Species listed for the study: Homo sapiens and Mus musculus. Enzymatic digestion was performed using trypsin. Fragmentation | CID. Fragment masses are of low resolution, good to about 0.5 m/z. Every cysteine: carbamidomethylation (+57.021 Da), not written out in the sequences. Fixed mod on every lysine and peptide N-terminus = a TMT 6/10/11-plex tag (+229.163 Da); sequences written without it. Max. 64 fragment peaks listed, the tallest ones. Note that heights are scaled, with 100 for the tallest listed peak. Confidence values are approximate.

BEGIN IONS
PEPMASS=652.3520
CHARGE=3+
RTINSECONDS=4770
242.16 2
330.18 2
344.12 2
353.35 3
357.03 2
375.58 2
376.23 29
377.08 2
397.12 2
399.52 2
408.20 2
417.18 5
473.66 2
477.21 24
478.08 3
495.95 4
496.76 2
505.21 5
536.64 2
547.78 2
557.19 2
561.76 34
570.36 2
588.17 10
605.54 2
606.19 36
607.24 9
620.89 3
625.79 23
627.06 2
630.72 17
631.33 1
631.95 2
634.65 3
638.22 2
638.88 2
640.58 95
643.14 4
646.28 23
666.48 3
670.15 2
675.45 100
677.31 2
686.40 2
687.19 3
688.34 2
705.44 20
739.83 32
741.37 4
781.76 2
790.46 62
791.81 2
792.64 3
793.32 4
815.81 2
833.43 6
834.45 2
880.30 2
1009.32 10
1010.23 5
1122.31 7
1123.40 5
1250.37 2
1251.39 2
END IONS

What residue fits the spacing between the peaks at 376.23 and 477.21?
A gap of 100.98 fits threonine (T), residue mass 101.05.

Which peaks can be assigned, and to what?
y1 (376.23) | y2 (477.21) | y3 (606.19) | y4 (705.44) | y4++ (353.35) | y5 (833.43) | y5++ (417.18) | y6++ (473.66) | b5 (793.32) | b7 (1009.32) | b7++ (505.21) | b8++ (561.76) | b9++ (625.79) | b10++ (675.45) | b11++ (739.83) | b12++ (790.46) | y3-H2O (588.17) | parent-H2O+++ (646.28) | y2 13C (478.08) | y5 13C (834.45) | b7 13C (1010.23)

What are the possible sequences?
M(ox)ETSVSEIQVETK - high, 99%

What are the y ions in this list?
y1, y2, y3, y4, y5 and y6.

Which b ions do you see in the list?
b5, b7, b8, b9, b10, b11 and b12.